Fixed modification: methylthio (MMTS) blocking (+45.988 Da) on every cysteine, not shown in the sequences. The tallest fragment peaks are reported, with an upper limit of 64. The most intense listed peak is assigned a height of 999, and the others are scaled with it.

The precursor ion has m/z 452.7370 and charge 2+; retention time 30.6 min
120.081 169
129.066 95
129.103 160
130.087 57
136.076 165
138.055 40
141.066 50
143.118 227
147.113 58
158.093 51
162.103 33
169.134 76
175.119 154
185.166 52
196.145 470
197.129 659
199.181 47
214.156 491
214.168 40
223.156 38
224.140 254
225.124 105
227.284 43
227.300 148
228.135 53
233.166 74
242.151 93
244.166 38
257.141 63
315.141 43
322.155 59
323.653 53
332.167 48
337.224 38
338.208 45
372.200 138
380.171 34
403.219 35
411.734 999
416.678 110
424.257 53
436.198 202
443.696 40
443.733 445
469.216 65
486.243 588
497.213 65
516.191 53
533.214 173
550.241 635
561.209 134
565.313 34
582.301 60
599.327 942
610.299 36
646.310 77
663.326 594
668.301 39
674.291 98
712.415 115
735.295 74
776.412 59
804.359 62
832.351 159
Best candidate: QLLNNM(ox)R (99%)
Mods: oxidation on M6
Elemental formula: C36H65N13O12S
Calculated mass: 903.4596 Da
Precursor error: -0.2 ppm
Intensity explained: 51%
Cleavages seen: 6 of 6
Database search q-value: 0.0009
Protein match: Keratin, type I cytoskeletal 10 (KRT10, P13645)
Residues: 316-322
Observed mass: 903.459 Da
Cleavage: one end was not made by the enzyme
Peak identities:
y1+ +R 175.119
y2+ +M(ox) 322.155
y3+ +N 436.198
y4+ +N 550.241
y5+ +L 663.326
y5++ 332.167
y6+ +L 776.412
b2+ +QL 242.151
y1-NH3+ 158.093
y3-CH4SO+ 372.200
y4-CH4SO+ 486.243
y4-NH3+ 533.214
y5-CH4SO+ 599.327
y5-NH3++ 323.653
y6-CH4SO+ 712.415
b2-H2O+ 224.140
b2-NH3+ 225.124
b3-H2O+ 337.224
b3-NH3+ 338.208
b5-H2O+ 565.313
a2+ 214.156
p-H2O++ 443.733

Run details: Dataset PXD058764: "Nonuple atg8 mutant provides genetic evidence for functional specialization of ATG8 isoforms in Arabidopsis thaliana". In terms of species, the sample is from Arabidopsis thaliana. Recorded for this sample: strain: Col-0; material: seedlings, 7-day-old; extract: streptavidin pull-down of biotinylated proteins, on-bead trypsin digest. The protease here was trypsin. Spectra from Orbitrap Exploris 480, fragmentation method HCD.